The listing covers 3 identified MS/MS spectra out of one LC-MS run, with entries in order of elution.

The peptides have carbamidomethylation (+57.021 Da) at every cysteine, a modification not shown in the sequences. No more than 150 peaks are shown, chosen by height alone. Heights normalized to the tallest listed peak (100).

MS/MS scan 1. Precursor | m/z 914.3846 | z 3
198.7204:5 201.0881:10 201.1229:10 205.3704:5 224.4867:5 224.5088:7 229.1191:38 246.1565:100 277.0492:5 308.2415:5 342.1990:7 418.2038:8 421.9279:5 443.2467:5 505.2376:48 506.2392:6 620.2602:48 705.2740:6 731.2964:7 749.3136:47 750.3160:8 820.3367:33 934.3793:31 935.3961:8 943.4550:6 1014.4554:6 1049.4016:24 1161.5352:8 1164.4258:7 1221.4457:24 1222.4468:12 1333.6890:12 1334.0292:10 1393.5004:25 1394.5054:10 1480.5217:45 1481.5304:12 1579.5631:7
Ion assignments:
* 201.0881 = y4-NH3++
* 201.1229 = a2
* 229.1191 = b2
* 246.1565 = y2
* 342.1990 = b3
* 418.2038 = y4
* 443.2467 = b4
* 505.2376 = y5
* 506.2392 = y5 M+1
* 620.2602 = y6
* 731.2964 = y7-H2O
* 749.3136 = y7
* 750.3160 = y7 M+1
* 820.3367 = y8
* 934.3793 = y9
* 943.4550 = b10-H2O
* 1014.4554 = b11-H2O
* 1049.4016 = y10
* 1161.5352 = b12
* 1164.4258 = y11
* 1221.4457 = y12
* 1222.4468 = y12 M+1
* 1393.5004 = y14
* 1394.5054 = y14 M+1
* 1480.5217 = y15
* 1481.5304 = y15 M+1
Peptide matches:
1. LDLTSDSAGTAEVSGDGDDNAEDSGDAR at M+1 (0.99)

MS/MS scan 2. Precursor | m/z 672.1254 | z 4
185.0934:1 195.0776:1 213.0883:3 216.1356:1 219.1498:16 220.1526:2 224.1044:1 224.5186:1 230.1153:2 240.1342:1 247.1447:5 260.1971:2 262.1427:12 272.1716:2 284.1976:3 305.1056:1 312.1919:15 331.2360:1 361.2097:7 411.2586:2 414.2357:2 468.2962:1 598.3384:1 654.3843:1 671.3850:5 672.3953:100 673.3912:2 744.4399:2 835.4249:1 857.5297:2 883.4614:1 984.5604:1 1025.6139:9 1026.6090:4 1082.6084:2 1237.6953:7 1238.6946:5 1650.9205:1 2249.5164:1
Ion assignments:
* 185.0934 = int. PD-CO
* 213.0883 = int. PD
* 216.1356 = int. SK
* 219.1498 = a2
* 220.1526 = a2 M+1
* 230.1153 = int. SAA
* 247.1447 = b2
* 260.1971 = y2
* 331.2360 = y3
* 414.2357 = int. KPTS
* 468.2962 = y4
* 744.4399 = y6
* 857.5297 = y7
* 1025.6139 = y9
* 1026.6090 = y9 M+1
* 1237.6953 = y11
* 1238.6946 = y11 M+1
* 1650.9205 = y15
Peptide matches:
1. VFSAATSLEKPTSKPDPAIYLHALK at M+1 (0.90)

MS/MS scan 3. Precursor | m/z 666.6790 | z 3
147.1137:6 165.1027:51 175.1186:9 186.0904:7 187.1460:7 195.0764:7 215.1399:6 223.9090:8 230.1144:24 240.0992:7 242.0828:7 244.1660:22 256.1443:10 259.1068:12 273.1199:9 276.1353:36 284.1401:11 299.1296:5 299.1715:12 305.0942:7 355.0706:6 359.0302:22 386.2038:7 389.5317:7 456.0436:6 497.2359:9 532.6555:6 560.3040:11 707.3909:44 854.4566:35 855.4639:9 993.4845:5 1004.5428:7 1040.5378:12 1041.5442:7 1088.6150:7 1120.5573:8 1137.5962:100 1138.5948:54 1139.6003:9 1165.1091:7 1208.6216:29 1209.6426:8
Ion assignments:
* 175.1186 = y1
* 256.1443 = int. PW-CO
* 259.1068 = b2-NH3
* 273.1199 = int. SAN
* 276.1353 = b2
* 284.1401 = int. PW
* 299.1715 = int. ANL
* 386.2038 = int. SANL
* 707.3909 = y6
* 854.4566 = y7
* 855.4639 = y7 M+1
* 1040.5378 = y8
* 1041.5442 = y8 M+1
* 1120.5573 = y9-NH3
* 1137.5962 = y9
* 1138.5948 = y9 M+1
* 1139.6003 = y9 M+2
* 1208.6216 = y10
Peptide matches:
1. FQQSANLAPWFGPHLQR at M+1 (0.90)

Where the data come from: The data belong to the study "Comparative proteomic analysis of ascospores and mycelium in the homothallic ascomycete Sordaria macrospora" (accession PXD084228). The analysed material came from Sordaria macrospora. The study compares the proteomes of wild-type Sordaria macrospora sexual spores (ascospores) and vegetative mycelium to understand spore stress resistance. Three biological replicates per stage were analysed by label-free quantitative LC-MS after gel fractionation of each sample. Recorded for this sample: genotype: wild type; medium: SWG medium. Protease used: trypsin. Setup: Q Exactive HF, HCD.